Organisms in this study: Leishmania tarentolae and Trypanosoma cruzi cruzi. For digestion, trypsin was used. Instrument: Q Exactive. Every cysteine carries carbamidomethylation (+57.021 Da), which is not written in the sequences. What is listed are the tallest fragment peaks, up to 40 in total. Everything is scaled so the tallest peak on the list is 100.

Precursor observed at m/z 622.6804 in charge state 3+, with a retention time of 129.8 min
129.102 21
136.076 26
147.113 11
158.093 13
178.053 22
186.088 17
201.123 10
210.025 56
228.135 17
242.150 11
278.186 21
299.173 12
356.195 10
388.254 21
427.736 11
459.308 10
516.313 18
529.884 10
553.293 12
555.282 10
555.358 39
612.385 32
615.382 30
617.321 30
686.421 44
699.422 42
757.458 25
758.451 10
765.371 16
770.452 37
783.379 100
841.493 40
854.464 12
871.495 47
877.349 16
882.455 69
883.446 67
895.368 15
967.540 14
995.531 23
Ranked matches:
- EVRWPDVINAAVQIQK (confidence 99%)
Modified residues: none
Formula: C84H136N24O24
Theoretical neutral mass: 1865.0159 Da
Matched intensity: 57%
Bonds covered: 9 of 15
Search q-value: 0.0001
Matched peaks: [(129.102, "y1-H2O"), (147.113, "y1"), (158.093, "internal NA-CO"), (186.088, "internal NA"), (201.123, "a2"), (228.135, "internal IN"), (242.150, "internal QI"), (299.173, "internal INA"), (356.195, "internal NAAV"), (388.254, "y3"), (427.736, "y8-NH3²⁺"), (516.313, "y4"), (553.293, "b4-H2O"), (615.382, "y5"), (617.321, "b11-H2O²⁺"), (686.421, "y6"), (757.458, "y7"), (765.371, "b6-H2O"), (783.379, "b6"), (854.464, "y8-NH3"), (871.495, "y8"), (882.455, "b7"), (967.540, "a8"), (995.531, "b8")]